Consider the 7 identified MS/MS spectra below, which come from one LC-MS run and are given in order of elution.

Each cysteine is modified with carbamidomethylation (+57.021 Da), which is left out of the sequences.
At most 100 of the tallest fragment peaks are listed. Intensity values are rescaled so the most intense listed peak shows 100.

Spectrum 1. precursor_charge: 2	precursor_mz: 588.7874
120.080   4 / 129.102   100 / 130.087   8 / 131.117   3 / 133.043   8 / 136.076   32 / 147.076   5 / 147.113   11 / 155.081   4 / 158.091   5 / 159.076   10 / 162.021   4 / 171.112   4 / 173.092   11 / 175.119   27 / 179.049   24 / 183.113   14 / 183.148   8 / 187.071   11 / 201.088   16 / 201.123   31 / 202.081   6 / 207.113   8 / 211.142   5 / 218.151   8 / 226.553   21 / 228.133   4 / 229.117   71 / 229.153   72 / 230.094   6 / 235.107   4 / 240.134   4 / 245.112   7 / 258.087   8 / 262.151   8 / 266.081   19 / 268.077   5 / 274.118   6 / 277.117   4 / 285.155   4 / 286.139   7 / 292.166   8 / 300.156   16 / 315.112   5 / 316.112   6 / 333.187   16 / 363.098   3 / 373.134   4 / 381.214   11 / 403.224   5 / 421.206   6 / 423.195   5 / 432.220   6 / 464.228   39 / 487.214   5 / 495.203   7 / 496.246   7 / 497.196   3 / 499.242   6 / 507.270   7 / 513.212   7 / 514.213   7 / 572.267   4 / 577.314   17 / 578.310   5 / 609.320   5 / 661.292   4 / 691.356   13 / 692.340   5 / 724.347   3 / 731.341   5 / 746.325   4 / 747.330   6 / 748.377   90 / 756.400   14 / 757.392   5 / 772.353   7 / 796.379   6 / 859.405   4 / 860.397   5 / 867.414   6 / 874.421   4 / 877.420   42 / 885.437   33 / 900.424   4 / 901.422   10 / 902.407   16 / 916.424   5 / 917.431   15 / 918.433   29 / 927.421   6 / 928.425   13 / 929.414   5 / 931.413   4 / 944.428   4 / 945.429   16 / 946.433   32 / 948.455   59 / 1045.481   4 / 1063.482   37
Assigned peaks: 175.119 -> y1+ +R | 262.151 -> y2+ +S | 333.187 -> y3+ +A | 464.228 -> y4+ +M | 577.314 -> y5+ +I | 691.356 -> y6+ +N | 748.377 -> y7+ +G | 877.420 -> y8+ +E | 948.455 -> y9+ +A | 1063.482 -> y10+ +D | 229.117 -> b2+ +LD | 300.156 -> b3+ +A | 158.091 -> y1-NH3+ | 731.341 -> y7-NH3+ | 859.405 -> y8-H2O+ | 860.397 -> y8-NH3+ | 1045.481 -> y10-H2O+ | 201.123 -> a2+ | 285.155 -> internal-GNI | 316.112 -> internal-DAE | 373.134 -> internal-DAEG
Candidate peptides:
* LDAEGNIMASR	99%
Calculated mass: 1175.5605 Da | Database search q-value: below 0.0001

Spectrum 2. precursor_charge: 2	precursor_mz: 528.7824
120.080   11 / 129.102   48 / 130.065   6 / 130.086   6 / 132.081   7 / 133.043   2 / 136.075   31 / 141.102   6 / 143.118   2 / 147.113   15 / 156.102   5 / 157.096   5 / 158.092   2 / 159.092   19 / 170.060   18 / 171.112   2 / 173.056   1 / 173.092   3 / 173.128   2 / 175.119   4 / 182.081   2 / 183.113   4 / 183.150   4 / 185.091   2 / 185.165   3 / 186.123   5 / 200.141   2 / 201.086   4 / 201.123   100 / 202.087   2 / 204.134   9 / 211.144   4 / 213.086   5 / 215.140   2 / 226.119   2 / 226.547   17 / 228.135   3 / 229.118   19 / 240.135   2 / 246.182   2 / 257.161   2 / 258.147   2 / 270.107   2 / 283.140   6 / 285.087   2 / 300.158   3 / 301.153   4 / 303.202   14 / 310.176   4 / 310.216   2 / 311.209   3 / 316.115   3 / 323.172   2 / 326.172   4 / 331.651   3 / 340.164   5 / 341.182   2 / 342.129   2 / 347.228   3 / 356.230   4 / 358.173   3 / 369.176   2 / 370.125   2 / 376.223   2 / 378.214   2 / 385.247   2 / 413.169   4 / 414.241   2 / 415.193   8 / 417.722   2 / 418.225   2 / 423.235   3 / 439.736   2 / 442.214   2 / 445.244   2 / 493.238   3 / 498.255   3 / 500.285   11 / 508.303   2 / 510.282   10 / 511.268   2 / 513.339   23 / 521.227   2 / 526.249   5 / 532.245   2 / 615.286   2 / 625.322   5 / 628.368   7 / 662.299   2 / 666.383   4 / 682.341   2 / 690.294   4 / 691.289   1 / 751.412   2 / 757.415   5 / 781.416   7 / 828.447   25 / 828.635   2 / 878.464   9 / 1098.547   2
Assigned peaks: 147.113 -> y1+ +K | 204.134 -> y2+ +G | 303.202 -> y3+ +V | 513.339 -> y5+ +PI | 628.368 -> y6+ +D | 757.415 -> y7+ +E | 828.447 -> y8+ +A | 229.118 -> b2+ +DI | 300.158 -> b3+ +A | 129.102 -> y1-H2O+ | 130.086 -> y1-NH3+ | 186.123 -> y2-H2O+ | 201.123 -> a2+ | 316.115 -> internal-AED | 326.172 -> internal-DPI | 342.129 -> internal-EDP | 413.169 -> internal-AEDP
Candidate peptides:
* DIAEDPIVGK	99%
Calculated mass: 1055.5499 Da | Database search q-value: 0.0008

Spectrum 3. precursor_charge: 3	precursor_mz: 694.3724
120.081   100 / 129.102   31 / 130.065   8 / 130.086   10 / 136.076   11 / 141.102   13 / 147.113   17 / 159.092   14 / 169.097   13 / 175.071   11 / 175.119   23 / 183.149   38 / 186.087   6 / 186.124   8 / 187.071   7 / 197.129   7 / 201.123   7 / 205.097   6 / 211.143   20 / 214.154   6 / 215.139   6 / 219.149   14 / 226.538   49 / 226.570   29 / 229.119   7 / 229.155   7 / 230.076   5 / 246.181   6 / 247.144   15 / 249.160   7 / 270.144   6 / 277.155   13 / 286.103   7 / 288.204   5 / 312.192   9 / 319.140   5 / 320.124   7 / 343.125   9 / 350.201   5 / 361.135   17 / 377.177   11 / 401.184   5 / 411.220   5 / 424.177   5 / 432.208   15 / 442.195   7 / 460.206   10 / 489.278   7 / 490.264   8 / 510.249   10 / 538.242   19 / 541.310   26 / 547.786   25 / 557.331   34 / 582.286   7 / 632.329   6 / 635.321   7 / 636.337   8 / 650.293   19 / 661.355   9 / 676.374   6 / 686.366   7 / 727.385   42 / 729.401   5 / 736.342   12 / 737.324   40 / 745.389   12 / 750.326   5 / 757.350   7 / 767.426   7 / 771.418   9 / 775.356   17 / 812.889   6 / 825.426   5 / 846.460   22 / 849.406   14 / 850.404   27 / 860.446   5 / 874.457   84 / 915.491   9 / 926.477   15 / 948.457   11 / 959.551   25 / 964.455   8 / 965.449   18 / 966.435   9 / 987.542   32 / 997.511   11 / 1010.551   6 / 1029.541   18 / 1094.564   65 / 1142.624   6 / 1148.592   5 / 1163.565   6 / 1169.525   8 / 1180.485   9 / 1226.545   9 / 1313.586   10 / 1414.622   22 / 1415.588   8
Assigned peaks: 147.113 -> y1+ +K | 246.181 -> y2+ +V | 557.331 -> y5+ +PDV | 825.426 -> y7+ +MH | 926.477 -> y8+ +T | 997.511 -> y9+ +A | 1094.564 -> y10+ +P | 547.786 -> y10++ | 541.310 -> b5+ | 727.385 -> b6+ +W | 874.457 -> b7+ +F | 987.542 -> b8+ +I | 129.102 -> y1-H2O+ | 130.086 -> y1-NH3+ | 229.155 -> y2-NH3+ | 676.374 -> y6-H2O+ | 846.460 -> a7+ | 959.551 -> a8+ | 270.144 -> internal-PAT | 401.184 -> internal-VDW | 538.242 -> internal-PATMH | 120.081 -> imm F | 159.092 -> imm W
Candidate peptides:
* GRLVDWFIPATMHPDVVK	99%
Calculated mass: 2080.0928 Da | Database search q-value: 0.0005

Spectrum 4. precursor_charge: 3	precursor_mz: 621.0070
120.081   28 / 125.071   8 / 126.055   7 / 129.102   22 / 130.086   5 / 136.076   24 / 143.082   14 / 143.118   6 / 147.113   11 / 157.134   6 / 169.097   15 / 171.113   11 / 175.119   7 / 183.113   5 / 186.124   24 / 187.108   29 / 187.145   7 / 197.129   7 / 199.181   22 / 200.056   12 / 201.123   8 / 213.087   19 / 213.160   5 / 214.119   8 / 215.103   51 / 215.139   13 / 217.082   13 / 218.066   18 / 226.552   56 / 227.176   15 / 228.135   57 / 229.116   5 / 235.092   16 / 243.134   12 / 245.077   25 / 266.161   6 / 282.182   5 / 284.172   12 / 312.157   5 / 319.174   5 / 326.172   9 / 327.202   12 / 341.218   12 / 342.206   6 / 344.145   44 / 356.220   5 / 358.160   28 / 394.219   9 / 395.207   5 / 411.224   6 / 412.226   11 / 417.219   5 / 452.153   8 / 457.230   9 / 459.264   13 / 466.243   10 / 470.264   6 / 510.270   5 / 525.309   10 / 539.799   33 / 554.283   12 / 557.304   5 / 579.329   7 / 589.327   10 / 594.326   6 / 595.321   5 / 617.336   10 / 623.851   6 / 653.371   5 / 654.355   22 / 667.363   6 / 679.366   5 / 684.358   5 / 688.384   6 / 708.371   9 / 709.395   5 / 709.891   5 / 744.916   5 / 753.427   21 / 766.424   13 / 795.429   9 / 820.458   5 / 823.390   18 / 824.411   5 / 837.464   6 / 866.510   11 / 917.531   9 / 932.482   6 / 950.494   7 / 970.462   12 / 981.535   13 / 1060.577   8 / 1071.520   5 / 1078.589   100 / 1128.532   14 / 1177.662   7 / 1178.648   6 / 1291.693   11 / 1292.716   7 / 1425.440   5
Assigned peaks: 147.113 -> y1+ +K | 284.172 -> y2+ +H | 412.226 -> y3+ +Q | 525.309 -> y4+ +I | 654.355 -> y5+ +E | 753.427 -> y6+ +V | 866.510 -> y7+ +L | 981.535 -> y8+ +D | 1078.589 -> y9+ +P | 539.799 -> y9++ | 1177.662 -> y10+ +V | 589.327 -> y10++ | 1291.693 -> y11+ +N | 215.103 -> b2+ +VD | 344.145 -> b3+ +E | 457.230 -> b4+ +I | 684.358 -> b6+ +LN | 129.102 -> y1-H2O+ | 130.086 -> y1-NH3+ | 266.161 -> y2-H2O+ | 394.219 -> y3-H2O+ | 395.207 -> y3-NH3+ | 319.174 -> y5-NH3++ | 1060.577 -> y9-H2O+ | 187.108 -> a2+ | 312.157 -> internal-VPD | 326.172 -> internal-PDL | 327.202 -> internal-LNV | 341.218 -> internal-ILN | 356.220 -> internal-EIL | 358.160 -> internal-DEI | 470.264 -> internal-EILN | 554.283 -> internal-PDLVE | 667.363 -> internal-PDLVEI
Candidate peptides:
* VDEILNVPDLVEIQHK	99%
Calculated mass: 1859.9993 Da | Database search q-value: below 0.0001

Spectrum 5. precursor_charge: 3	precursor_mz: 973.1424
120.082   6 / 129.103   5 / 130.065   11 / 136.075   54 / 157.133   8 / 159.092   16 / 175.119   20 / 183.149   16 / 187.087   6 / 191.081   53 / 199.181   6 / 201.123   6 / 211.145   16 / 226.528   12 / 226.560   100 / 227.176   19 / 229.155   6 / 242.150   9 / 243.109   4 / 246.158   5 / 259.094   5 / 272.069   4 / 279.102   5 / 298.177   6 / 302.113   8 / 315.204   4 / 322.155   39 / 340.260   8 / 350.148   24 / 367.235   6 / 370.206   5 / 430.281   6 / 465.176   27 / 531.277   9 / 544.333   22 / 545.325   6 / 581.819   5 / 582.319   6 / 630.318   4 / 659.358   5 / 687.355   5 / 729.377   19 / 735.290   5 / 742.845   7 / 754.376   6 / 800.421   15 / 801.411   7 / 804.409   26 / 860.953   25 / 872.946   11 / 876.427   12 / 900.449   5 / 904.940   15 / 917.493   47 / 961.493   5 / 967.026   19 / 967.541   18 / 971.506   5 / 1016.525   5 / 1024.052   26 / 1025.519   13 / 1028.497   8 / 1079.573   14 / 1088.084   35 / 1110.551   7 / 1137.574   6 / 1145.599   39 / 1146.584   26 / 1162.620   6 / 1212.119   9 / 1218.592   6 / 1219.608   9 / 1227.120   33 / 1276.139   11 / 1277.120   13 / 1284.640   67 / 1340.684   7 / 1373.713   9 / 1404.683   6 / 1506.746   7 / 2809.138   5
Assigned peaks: 175.119 -> y1+ +R | 430.281 -> y3+ +RV | 544.333 -> y4+ +N | 659.358 -> y5+ +D | 1162.620 -> y10+ | 581.819 -> y10++ | 1506.746 -> y13+ +NTE | 804.409 -> y14++ +T | 860.953 -> y15++ +I | 917.493 -> y16++ +L | 967.026 -> y17++ +V | 1024.052 -> y18++ +N | 1088.084 -> y19++ +Q | 1145.599 -> y20++ +D | 1227.120 -> y21++ +Y | 1284.640 -> y22++ +D | 350.148 -> b2+ +YW | 465.176 -> b3+ +D | 1079.573 -> y19-NH3++ | 1218.592 -> y21-NH3++ | 1276.139 -> y22-NH3++ | 322.155 -> a2+ | 199.181 -> internal-LI-CO | 201.123 -> internal-VT | 227.176 -> internal-LI | 243.109 -> internal-QN | 302.113 -> internal-WD | 120.082 -> imm F | 136.075 -> imm Y | 159.092 -> imm W | 582.319 -> y10++ iso1
Candidate peptides:
* YWDYDQNVLITNTEGVFVTDNRVR	99%
Calculated mass: 2916.4042 Da | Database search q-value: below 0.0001

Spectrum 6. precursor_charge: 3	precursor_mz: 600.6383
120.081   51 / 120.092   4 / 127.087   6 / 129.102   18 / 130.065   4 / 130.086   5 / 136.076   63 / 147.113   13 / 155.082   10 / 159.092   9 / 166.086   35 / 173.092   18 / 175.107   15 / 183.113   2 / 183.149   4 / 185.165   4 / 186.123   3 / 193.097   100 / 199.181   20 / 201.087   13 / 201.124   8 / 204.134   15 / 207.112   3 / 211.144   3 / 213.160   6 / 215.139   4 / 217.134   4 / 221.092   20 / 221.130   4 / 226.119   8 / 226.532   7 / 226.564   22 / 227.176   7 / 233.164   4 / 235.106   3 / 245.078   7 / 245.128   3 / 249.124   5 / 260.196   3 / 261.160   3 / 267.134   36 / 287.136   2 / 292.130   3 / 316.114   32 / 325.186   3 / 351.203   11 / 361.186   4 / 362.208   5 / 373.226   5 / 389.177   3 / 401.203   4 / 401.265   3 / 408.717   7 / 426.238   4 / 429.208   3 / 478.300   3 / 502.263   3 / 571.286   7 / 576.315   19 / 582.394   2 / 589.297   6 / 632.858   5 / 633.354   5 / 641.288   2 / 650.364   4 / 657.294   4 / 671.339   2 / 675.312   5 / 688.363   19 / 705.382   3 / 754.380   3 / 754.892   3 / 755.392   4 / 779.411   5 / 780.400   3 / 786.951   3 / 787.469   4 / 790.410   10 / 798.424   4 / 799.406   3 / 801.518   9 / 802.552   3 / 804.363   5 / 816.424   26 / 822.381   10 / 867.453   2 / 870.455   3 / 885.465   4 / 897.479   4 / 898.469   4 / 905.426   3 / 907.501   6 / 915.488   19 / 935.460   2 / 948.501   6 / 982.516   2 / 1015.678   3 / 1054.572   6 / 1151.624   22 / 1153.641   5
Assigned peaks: 147.113 -> y1+ +K | 204.134 -> y2+ +G | 351.203 -> y3+ +F | 650.364 -> y5+ +WL | 779.411 -> y6+ +E | 907.501 -> y7+ +K | 1054.572 -> y8+ +F | 1151.624 -> y9+ +P | 576.315 -> y9++ | 632.858 -> y10++ +L | 754.892 -> y12++ +ED | 790.410 -> y13++ +A | 221.092 -> b2+ +GY | 292.130 -> b3+ +A | 129.102 -> y1-H2O+ | 130.086 -> y1-NH3+ | 186.123 -> y2-H2O+ | 193.097 -> a2+ | 316.114 -> internal-AED | 373.226 -> internal-PFK | 502.263 -> internal-PFKE | 120.081 -> imm F | 136.076 -> imm Y | 159.092 -> imm W | 633.354 -> y10++ iso1 | 755.392 -> y12++ iso1
Candidate peptides:
* GYAEDLPFKEWLFGK	99%
Calculated mass: 1798.8930 Da | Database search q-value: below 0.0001

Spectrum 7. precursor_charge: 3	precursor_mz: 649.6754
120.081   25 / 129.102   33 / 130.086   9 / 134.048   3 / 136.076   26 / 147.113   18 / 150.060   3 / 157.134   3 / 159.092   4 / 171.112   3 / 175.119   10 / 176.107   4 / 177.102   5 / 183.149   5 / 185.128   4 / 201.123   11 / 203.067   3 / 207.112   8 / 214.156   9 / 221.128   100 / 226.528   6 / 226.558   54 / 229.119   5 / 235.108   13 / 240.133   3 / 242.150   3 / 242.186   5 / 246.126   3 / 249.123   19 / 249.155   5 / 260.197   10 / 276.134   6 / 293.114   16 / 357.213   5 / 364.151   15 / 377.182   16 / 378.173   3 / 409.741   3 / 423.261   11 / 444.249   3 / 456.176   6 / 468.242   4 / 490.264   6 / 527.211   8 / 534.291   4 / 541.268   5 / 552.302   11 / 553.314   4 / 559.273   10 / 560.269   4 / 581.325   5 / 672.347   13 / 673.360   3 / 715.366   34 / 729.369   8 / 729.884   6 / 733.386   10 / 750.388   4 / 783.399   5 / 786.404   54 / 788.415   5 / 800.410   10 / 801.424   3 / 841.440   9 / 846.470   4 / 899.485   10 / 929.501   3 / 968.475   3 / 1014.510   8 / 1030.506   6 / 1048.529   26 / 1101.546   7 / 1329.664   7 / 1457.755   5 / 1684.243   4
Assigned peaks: 147.113 -> y1+ +K | 260.197 -> y2+ +I | 423.261 -> y3+ +Y | 552.302 -> y4+ +E | 715.366 -> y5+ +Y | 786.404 -> y6+ +A | 899.485 -> y7+ +I | 1014.510 -> y8+ +D | 1101.546 -> y9+ +S | 1329.664 -> y11+ +DL | 1457.755 -> y12+ +K | 249.123 -> b2+ +TF | 377.182 -> b3+ +Q | 490.264 -> b4+ +I | 733.386 -> b6+ +KD | 846.470 -> b7+ +L | 1048.529 -> b9+ +SD | 129.102 -> y1-H2O+ | 130.086 -> y1-NH3+ | 242.186 -> y2-H2O+ | 534.291 -> y4-H2O+ | 841.440 -> y14-NH3++ | 221.128 -> a2+ | 157.134 -> internal-IA-CO | 185.128 -> internal-IA | 201.123 -> internal-LS | 203.067 -> internal-SD | 207.112 -> internal-AY-CO | 214.156 -> internal-QI-CO | 229.119 -> internal-DL | 235.108 -> internal-AY | 242.150 -> internal-QI | 276.134 -> internal-FQ | 293.114 -> internal-YE | 357.213 -> internal-IKD | 364.151 -> internal-AYE | 444.249 -> internal-KDLS | 456.176 -> internal-YEY | 527.211 -> internal-AYEY | 120.081 -> imm F | 136.076 -> imm Y
Candidate peptides:
* TFQIKDLSDIAYEYIK	99%
Calculated mass: 1946.0037 Da | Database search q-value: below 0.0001

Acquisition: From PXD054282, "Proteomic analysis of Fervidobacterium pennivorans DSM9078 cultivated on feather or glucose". The sample material stems from Fervidobacterium pennivorans DSM 9078. The enzyme used for digestion was trypsin. Measurements were performed with Orbitrap Exploris 480 as the instrument.